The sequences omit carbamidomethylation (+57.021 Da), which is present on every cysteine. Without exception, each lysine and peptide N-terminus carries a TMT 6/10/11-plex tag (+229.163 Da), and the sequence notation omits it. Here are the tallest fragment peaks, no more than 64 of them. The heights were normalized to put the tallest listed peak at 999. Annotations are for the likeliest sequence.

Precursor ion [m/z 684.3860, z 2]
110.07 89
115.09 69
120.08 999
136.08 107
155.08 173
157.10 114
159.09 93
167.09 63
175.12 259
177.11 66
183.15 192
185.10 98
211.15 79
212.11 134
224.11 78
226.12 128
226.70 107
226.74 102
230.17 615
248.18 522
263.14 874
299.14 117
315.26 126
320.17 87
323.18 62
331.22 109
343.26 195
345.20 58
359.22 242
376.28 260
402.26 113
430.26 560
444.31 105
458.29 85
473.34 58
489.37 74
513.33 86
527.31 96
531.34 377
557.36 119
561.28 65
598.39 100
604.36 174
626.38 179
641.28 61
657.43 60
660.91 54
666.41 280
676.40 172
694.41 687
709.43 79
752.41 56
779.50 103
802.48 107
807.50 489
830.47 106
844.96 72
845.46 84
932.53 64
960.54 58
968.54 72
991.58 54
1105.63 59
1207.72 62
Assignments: y(2) +PF = 263.14, y(3) +G = 320.17, y(6) +PSG = 561.28, b(1) +I = 343.26, b(2) +T = 444.31, b(3) +S = 531.34, b(4) +Y = 694.41, b(5) +L = 807.50, b(7) +PS = 991.58, b(9) +GG = 1105.63, b(3)-18 = 513.33, b(4)-18 = 676.40, a(1) = 315.26, a(4) = 666.41, a(5) = 779.50, internal GP = 155.08, internal PS-28 = 157.10, internal PS-18 = 167.09, internal LP-28 = 183.15, internal PS = 185.10, internal LP = 211.15, internal GGP = 212.11, internal PSGG = 299.14, immonium F = 120.08, immonium Y = 136.08, intact tag = 230.17
Rank 1: ITSYLPSGGPF, 0.99
Mods: only the fixed ones | Monoisotopic mass: 1366.7336 Da | Error: +17.5 ppm | Explained intensity: 58% | Backbone bonds with an ion: 8 of 10 | Stretches of unproven order: P6-S7, P10-F11

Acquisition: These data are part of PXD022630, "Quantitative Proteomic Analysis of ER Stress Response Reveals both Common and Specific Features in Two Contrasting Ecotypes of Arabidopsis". The origin of the sample is Arabidopsis thaliana. Recorded for this sample: material: whole seedlings. Digestion of the proteins employed trypsin. Precursors were fragmented using HCD; instrument: Q Exactive.